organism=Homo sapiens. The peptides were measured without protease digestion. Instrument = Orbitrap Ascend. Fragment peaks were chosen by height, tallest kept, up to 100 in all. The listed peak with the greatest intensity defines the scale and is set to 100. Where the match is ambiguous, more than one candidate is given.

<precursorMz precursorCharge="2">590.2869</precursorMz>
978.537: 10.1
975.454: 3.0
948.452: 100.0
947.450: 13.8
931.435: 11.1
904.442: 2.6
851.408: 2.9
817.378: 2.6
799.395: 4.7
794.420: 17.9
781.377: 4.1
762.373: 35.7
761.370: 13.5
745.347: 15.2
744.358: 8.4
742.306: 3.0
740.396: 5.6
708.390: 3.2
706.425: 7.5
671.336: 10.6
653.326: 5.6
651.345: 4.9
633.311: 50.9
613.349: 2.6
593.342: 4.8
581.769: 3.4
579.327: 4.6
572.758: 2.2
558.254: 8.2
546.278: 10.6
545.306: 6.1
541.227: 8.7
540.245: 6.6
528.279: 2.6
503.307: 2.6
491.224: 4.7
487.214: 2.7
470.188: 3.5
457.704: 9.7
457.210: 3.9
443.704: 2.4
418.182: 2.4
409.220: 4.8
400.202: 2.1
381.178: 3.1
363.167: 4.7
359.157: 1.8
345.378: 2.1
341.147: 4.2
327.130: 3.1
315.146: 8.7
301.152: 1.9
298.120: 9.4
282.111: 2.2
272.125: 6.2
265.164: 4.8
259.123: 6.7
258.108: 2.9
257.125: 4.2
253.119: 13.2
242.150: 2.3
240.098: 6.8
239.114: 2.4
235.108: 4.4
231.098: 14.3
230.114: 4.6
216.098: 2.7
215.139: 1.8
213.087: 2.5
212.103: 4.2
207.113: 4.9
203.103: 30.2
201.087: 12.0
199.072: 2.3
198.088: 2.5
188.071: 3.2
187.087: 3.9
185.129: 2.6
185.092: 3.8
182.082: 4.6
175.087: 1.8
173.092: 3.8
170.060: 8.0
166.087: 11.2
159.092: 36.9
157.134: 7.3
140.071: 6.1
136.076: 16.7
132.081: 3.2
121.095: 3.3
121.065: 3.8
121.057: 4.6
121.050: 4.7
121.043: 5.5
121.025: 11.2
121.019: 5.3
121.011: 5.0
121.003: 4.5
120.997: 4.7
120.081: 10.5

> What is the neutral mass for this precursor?
1178.559 Da, the result of (m/z minus 1.00728) times 2.

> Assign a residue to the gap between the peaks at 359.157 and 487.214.
Peak-to-peak difference 128.057; matches glutamine (Q), residue mass 128.059.

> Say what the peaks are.
| m/z | ion |
|---|---|
| 166.087 | y1 +F |
| 253.119 | y2 +S |
| 381.178 | y3 +Q |
| 258.108 | b2 +QE |
| 359.157 | b3 +T |
| 487.214 | b4 +Q |
| 558.254 | b5 +A |
| 671.336 | b6 +L |
| 799.395 | b7 +Q |
| 235.108 | y2-H2O |
| 363.167 | y3-H2O |
| 491.224 | y4-H2O |
| 240.098 | b2-H2O |
| 341.147 | b3-H2O |
| 470.188 | b4-NH3 |
| 540.245 | b5-H2O |
| 541.227 | b5-NH3 |
| 653.326 | b6-H2O |
| 781.377 | b7-H2O |
| 230.114 | a2 |
| 581.769 | precursor-NH3^2+ |
| 120.081 | immonium F |

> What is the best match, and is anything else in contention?
QETQALQQSF
Confidence: 0.99
Runners-up: none in contention
Likely co-fragmented peptide: TEWQSGQRW (2+), giving b2 231.098, y4 546.278, y5 633.311, y6 761.370, y7 947.450